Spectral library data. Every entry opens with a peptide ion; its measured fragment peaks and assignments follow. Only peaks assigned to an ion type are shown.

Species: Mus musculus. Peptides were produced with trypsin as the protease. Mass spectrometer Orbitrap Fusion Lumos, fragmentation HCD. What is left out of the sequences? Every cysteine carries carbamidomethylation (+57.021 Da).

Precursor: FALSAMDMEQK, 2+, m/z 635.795
(120.08 : 99) <immonium F>
(129.10 : 13) <y_1-H2O>
(130.09 : 7) <y_1-NH3>
(147.11 : 12) <y_1>
(157.13 : 7) <int AL-CO>
(173.13 : 8) <int LS-CO>
(183.11 : 5) <int LS-H2O>
(185.13 : 4) <int AL>
(191.12 : 75) <a_2>
(201.12 : 10) <int LS>
(219.11 : 91) <b_2>
(247.07 : 9) <int MD>
(254.15 : 9) <int ALS-H2O>
(257.16 : 13) <y_2-H2O>
(258.15 : 17) <y_2-NH3>
(261.09 : 4) <int ME>
(272.16 : 6) <int ALS>
(275.17 : 20) <y_2>
(318.11 : 8) <int AMD>
(332.20 : 7) <b_3>
(376.12 : 7) <int DME>
(378.12 : 4) <int MDM>
(386.20 : 16) <y_3-H2O>
(389.15 : 5) <int MEQ>
(404.22 : 12) <y_3>
(405.15 : 11) <int SAMD>
(507.16 : 5) <int MDME>
(535.25 : 27) <y_4>
(650.28 : 26) <y_5>
(781.32 : 37) <y_6>
(852.36 : 46) <y_7>
(921.38 : 7) <y_8-H2O>
(922.37 : 4) <y_8-NH3>
(939.39 : 100) <y_8>
(1034.46 : 4) <y_9-H2O>
(1052.47 : 49) <y_9>
(1123.51 : 16) <y_10>
Estimated confidence: 0.99

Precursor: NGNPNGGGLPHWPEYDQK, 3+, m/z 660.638
(129.10 : 27) <y_1-H2O>
(130.09 : 10) <y_1-NH3>
(136.08 : 11) <immonium Y>
(144.08 : 14) <a_2>
(147.11 : 15) <y_1>
(154.06 : 10) <b_2-H2O>
(155.05 : 13) <b_2-NH3>
(159.09 : 21) <immonium W>
(172.07 : 50) <b_2>
(207.12 : 12) <int PH-CO>
(212.10 : 18) <int NP>
(235.12 : 40) <int PH>
(257.16 : 29) <y_2-H2O>
(258.15 : 46) <y_2-NH3>
(269.09 : 26) <b_3-NH3>
(275.17 : 33) <y_2>
(286.11 : 45) <b_3>
(366.14 : 21) <b_4-NH3>
(390.19 : 21) <y_6 2+>
(421.20 : 12) <int PHW>
(496.25 : 13) <int PNGGGL>
(505.20 : 24) <int PEYD>
(553.27 : 19) <y_4>
(600.28 : 11) <y_9 2+>
(600.78 : 14) <y_9 2+ M+1>
(682.32 : 10) <y_5>
(762.34 : 9) <y_6-NH3>
(779.36 : 100) <y_6>
(965.44 : 33) <y_7>
(1199.54 : 36) <y_9>
(1200.55 : 37) <y_9 M+1>
Estimated confidence: 0.99